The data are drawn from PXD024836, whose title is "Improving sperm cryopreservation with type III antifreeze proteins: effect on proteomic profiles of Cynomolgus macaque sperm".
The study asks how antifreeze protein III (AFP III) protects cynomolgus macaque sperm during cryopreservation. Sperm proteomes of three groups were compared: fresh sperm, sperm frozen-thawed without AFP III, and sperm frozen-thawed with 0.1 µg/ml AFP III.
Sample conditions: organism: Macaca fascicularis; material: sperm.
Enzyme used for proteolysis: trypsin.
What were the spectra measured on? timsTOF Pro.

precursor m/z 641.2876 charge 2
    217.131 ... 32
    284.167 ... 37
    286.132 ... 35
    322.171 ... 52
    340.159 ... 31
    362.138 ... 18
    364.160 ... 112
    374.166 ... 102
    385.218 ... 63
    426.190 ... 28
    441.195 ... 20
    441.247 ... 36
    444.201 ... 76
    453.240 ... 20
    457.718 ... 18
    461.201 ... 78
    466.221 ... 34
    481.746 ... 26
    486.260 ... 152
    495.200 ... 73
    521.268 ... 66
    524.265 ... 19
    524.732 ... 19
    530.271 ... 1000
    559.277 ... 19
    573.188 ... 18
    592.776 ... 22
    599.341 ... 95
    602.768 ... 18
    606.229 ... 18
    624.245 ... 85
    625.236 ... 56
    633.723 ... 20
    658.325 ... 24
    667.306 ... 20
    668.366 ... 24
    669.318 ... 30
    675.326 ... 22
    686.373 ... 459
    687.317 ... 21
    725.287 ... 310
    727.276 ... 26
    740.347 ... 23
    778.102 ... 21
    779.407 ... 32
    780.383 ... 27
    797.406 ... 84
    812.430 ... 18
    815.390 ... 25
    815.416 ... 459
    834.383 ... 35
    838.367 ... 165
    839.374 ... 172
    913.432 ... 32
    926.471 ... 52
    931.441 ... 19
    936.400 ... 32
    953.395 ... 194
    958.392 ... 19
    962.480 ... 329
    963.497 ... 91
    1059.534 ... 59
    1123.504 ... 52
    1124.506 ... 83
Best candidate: SAGLDLTEMC(+57.02)GK, firm, 99%
Chemical formula: C51H88N14O20S2
Calculated mass: 1280.5741 Da
Precursor error: -10.5 ppm
Backbone bonds with an ion: 7 of 11
Order not shown by the fragments: S1-A2, G3-L4, C10-K12
What each peak is: 364.16 (y3), 426.19 (b5-H2O), 444.20 (b5), 495.20 (y4), 524.73 (y9-H2O^2+), 606.23 (y5-H2O), 624.25 (y5), 658.33 (b7), 725.29 (y6), 838.37 (y7), 839.37 (y7 isotope), 953.40 (y8), 1123.50 (y10)